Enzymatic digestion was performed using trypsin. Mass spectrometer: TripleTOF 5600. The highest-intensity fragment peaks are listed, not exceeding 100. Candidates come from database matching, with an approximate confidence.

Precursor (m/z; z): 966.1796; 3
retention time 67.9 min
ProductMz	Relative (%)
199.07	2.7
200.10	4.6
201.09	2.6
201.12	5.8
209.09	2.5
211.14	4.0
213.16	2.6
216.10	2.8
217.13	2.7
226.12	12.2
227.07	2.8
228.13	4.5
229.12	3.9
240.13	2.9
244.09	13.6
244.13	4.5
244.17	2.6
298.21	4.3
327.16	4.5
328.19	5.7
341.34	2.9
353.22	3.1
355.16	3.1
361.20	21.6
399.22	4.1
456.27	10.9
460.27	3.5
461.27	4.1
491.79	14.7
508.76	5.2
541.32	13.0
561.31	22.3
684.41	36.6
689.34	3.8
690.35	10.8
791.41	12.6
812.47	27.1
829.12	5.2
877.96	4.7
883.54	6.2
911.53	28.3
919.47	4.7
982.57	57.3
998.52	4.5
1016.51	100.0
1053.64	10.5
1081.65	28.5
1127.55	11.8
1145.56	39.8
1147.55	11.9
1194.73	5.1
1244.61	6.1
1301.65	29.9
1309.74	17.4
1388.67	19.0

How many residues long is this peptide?
Its length is 27 residues.

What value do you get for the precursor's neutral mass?
Multiplying (m/z − 1.00728) by 3 gives a neutral mass of 2895.517 Da.

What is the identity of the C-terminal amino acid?
R = arginine.

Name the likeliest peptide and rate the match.
1. SLRVLDGAVAVLDAQSGVEPQTETVWR 0.99

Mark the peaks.
200.10 is AQ internal | 201.12 is b2 | 213.16 is VL internal | 216.10 is QS internal | 226.12 is PQ internal | 228.13 is GAV internal | 229.12 is LD internal | 244.09 is DGA internal | 244.13 is SGV internal | 327.16 is PQT internal | 328.19 is VLD internal | 355.16 is EPQ internal | 361.20 is y2 | 399.22 is AVLD internal | 456.27 is b9^2+ | 460.27 is y3 | 491.79 is b10^2+ | 508.76 is y8^2+ | 541.32 is b11^2+ | 561.31 is y4 | 684.41 is b6 | 690.35 is y5 | 791.41 is y6 | 812.47 is b8 | 883.54 is a9 | 911.53 is b9 | 919.47 is y7 | 982.57 is b10 | 998.52 is y8-18 | 1016.51 is y8 | 1053.64 is a11 | 1081.65 is b11 | 1127.55 is y9-18 | 1145.56 is y9 | 1194.73 is b12 | 1244.61 is y10 | 1301.65 is y11 | 1309.74 is b13 | 1388.67 is y12

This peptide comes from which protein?
Elongation factor G (fusA, P80868), residues 95 to 121.

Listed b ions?
b2, b6, b8, b9, b10, b11, b12 and b13.

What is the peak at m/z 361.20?
The ion at m/z 361.20 is y2, corresponding to the last 2 residues (WR), charge 1+.